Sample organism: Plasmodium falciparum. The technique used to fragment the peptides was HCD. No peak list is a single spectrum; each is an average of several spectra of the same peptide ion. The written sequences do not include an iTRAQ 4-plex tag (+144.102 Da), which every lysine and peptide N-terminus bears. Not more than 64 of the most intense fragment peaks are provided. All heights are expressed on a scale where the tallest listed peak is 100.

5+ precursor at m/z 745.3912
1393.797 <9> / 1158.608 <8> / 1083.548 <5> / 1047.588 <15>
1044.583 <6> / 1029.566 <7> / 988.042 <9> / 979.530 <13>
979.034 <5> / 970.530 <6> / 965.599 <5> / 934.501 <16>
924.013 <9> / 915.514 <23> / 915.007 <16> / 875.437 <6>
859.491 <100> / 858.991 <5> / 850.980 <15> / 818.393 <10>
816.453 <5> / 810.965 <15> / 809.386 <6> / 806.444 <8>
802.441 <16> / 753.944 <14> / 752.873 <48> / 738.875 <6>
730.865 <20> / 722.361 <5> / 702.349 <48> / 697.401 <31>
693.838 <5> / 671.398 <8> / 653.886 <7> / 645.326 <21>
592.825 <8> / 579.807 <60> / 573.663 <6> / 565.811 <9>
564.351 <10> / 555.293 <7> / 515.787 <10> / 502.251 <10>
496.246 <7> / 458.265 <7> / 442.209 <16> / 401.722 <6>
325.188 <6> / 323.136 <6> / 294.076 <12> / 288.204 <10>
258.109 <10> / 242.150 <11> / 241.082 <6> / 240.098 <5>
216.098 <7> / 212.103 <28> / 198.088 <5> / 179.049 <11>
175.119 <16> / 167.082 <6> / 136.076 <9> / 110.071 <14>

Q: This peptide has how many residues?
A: It has 28 residues.

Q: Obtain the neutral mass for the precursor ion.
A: 3721.920 Da, found by subtracting 1.00728 from the m/z and multiplying the difference by 5.

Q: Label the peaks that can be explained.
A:
mz,ion
136.076,immonium Y
175.119,y1
198.088,internal NT-H2O
212.103,internal PN
216.098,internal NT
240.098,internal QE-H2O
242.150,internal LQ
258.109,internal QE
288.204,y2
325.188,internal PNI
401.722,b5++
458.265,b6++
564.351,y4
579.807,b8++
645.326,b9++
653.886,y9++
671.398,b4
693.838,b10-NH3++
697.401,y10++
702.349,b10++
752.873,b11++
753.944,y11++
802.441,b5
809.386,b12-H2O++
810.965,y12++
818.393,b12++
850.980,y13-NH3++
859.491,y13++
915.007,y14-H2O++
915.514,b6
924.013,y14++
965.599,y6
979.034,y15-H2O++
979.530,y15-NH3++
988.042,y15++
1029.566,b7
1044.583,y16++
1158.608,b8
1393.797,y10

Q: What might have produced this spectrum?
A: RQELMLNEMNTMLQEPNISNNLKEYLLR
Assignment confidence: near certain, 99%

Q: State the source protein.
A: Aminopeptidase N (M1AAP, O96935), residues 1053 to 1080.